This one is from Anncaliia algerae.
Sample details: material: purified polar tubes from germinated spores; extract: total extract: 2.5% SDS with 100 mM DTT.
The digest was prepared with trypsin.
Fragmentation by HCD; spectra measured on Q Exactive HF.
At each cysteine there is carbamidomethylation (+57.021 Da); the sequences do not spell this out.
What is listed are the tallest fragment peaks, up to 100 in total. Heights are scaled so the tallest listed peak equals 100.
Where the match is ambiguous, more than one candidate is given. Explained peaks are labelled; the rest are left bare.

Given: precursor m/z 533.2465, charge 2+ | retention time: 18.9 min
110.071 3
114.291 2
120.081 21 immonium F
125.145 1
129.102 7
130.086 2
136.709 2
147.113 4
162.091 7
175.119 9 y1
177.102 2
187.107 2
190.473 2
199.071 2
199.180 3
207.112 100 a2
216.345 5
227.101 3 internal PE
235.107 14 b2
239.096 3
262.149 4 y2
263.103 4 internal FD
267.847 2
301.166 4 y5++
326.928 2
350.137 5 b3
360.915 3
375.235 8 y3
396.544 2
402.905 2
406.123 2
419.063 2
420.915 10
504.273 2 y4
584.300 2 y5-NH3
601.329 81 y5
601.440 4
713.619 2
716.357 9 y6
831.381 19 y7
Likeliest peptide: SFDDPELSR (confidence 99%)
Modified residues: none | Elemental formula: C45H68N12O18 | Share of listed intensity explained: 79% | Cleavages seen: 7 of 8 | Order not fixed by the main ion series: S1-F2